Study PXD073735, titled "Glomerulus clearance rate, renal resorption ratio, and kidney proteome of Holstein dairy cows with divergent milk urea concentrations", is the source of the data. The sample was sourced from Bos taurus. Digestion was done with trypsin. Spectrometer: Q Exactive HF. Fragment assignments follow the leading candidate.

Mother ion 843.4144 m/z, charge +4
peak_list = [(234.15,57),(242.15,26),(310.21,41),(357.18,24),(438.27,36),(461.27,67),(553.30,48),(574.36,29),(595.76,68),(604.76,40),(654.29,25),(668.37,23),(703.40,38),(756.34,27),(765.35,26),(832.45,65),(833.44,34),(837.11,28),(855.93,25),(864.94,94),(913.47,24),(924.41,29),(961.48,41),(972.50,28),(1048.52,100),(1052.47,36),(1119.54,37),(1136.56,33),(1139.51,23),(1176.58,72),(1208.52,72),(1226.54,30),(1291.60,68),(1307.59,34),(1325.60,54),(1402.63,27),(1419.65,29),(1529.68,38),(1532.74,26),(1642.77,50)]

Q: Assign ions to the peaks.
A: {"y2 +SK": 234.15, "y4 +NL": 461.27, "y5 +I": 574.36, "y6 +E": 703.40, "y7 +E": 832.45, "y8 +E": 961.48, "y9 +S": 1048.52, "y10 +A": 1119.54, "y11 +G": 1176.58, "y12 +D": 1291.60, "y13 +Q": 1419.65, "y14 +L": 1532.74, "y16++ +PV": 864.94, "b9": 924.41, "b10 +Q": 1052.47, "b11 +S": 1139.51, "b12 +S": 1226.54, "b13 +V": 1325.60, "b15 +FG": 1529.68, "b15++": 765.35, "b16 +I": 1642.77, "y13-NH3": 1402.63, "y16-H2O++": 855.93, "b12-H2O": 1208.52, "b12-H2O++": 604.76, "b13-H2O": 1307.59, "b13-H2O++": 654.29, "b15-H2O++": 756.34, "internal-LQ": 242.15, "internal-IPV": 310.21, "internal-LQD": 357.18, "internal-PVLQ": 438.27}

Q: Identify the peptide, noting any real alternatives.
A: TVIGDHGDEQSSVFGIPVLQDGASEEEINLSK
Estimated confidence: secure, 99%